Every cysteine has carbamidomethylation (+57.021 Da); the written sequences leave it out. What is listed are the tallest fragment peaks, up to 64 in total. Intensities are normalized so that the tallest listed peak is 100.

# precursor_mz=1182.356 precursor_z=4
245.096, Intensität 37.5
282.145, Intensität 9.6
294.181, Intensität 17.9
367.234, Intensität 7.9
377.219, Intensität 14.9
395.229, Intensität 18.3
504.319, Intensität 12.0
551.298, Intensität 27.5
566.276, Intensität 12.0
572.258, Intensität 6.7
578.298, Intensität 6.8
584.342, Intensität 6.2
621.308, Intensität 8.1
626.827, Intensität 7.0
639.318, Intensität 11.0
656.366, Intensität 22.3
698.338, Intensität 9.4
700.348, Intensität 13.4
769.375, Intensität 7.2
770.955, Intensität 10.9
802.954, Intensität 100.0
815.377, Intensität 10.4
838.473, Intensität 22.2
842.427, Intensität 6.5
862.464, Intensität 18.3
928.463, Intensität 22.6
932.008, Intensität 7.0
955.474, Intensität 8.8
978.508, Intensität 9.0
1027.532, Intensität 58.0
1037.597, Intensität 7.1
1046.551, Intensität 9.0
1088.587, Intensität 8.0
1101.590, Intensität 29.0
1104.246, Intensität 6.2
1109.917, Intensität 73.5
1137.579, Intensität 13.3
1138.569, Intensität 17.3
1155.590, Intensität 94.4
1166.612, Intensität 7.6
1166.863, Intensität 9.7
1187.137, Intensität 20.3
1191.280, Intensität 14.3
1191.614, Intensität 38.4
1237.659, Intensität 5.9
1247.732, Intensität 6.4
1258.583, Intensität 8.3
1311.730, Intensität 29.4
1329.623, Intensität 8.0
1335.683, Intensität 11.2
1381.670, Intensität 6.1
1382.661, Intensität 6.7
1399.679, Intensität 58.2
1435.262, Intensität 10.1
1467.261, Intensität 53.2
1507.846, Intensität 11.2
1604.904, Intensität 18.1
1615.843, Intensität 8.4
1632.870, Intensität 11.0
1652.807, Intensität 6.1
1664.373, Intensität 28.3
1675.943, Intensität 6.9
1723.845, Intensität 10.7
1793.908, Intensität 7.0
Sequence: no reliable match

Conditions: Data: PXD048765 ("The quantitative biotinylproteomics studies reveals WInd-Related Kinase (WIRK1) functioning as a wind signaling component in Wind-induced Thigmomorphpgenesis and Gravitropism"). The origin of the sample is Arabidopsis thaliana. Recorded for this sample: material: aerial parts; treatment: wind 4 m/s for 5 min; genotype: MKK1-TurboID transgenic. Spectrometer: Orbitrap Fusion Lumos.